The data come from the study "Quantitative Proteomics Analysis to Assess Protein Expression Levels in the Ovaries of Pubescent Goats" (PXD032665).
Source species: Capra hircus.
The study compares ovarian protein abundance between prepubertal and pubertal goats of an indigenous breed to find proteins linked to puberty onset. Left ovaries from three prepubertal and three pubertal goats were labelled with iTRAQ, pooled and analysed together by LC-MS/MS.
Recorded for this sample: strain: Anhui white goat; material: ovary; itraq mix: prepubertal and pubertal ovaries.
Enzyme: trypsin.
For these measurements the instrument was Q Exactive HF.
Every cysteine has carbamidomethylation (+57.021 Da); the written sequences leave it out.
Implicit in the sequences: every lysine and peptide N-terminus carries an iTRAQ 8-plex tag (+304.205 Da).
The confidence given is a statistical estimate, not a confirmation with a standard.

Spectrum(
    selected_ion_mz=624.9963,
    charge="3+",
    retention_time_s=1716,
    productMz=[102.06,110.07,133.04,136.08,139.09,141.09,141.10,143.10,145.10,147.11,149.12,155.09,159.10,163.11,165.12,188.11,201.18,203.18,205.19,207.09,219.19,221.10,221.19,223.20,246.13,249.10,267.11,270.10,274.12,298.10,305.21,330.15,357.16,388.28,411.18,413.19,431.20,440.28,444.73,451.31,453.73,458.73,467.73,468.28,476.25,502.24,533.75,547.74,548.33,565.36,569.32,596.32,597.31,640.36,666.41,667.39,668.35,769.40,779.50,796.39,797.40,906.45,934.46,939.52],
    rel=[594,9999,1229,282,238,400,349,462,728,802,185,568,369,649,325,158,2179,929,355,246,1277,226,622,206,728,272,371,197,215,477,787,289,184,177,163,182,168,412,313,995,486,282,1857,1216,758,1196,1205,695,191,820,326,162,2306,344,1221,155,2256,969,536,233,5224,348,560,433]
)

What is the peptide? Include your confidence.
YEAEHCLTNK (confident, 99%)

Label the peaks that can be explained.
m/z 102.06: immonium E
m/z 110.07: immonium H
m/z 133.04: immonium C(cam)
m/z 136.08: immonium Y
m/z 246.13: CL-CO internal
m/z 249.10: EH-H2O internal
m/z 267.11: EH internal
m/z 270.10: HC-CO internal
m/z 274.12: CL internal
m/z 298.10: HC internal
m/z 305.21: tag ion
m/z 411.18: HCL internal
m/z 440.28: a1
m/z 451.31: y1
m/z 458.73: b5-H2O 2+
m/z 467.73: b5 2+
m/z 468.28: b1
m/z 547.74: b6 2+
m/z 548.33: y2-NH3
m/z 565.36: y2
m/z 569.32: a2
m/z 597.31: b2
m/z 640.36: a3
m/z 666.41: y3
m/z 668.35: b3
m/z 769.40: a4
m/z 779.50: y4
m/z 797.40: b4
m/z 934.46: b5
m/z 939.52: y5